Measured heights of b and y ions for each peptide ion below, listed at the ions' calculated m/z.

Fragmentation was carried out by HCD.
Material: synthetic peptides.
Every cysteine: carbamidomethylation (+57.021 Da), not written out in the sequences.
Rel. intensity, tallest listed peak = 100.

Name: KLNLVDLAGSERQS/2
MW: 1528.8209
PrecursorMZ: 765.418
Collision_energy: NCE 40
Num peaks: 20
106.050 1 y1
234.108 8 y2
242.186 13 b2
356.229 14 b3
390.210 28 y3
469.313 8 b4
519.252 7 y4
568.382 6 b5
606.284 7 y5
663.306 32 y6
683.409 5 b6
701.370 2 y13++
734.343 44 y7
847.427 100 y8
867.530 1 b8
962.454 66 y9
1061.522 44 y10
1174.606 16 y11
1288.649 24 y12
1401.733 8 y13

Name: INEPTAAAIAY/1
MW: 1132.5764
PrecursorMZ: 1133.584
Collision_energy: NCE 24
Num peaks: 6
626.314 14 b6
697.352 39 b7
768.389 80 b8
777.414 21 y8
881.473 100 b9
952.510 54 b10

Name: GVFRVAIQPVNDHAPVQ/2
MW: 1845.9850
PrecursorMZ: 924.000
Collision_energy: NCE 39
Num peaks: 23
147.076 11 y1
157.097 2 b2
246.145 6 y2
304.166 2 b3
343.198 18 y3
414.235 4 y4
436.261 9 b8++
460.267 11 b4
484.787 4 b9++
559.335 4 b5
630.372 14 b6
648.857 2 b12++
694.370 4 y13++
717.386 12 b13++
743.456 29 b7
752.905 5 b14++
871.515 70 b8
968.568 2 b9
1067.636 11 b10
1181.679 13 b11
1296.706 100 b12
1433.765 7 b13
1504.802 4 b14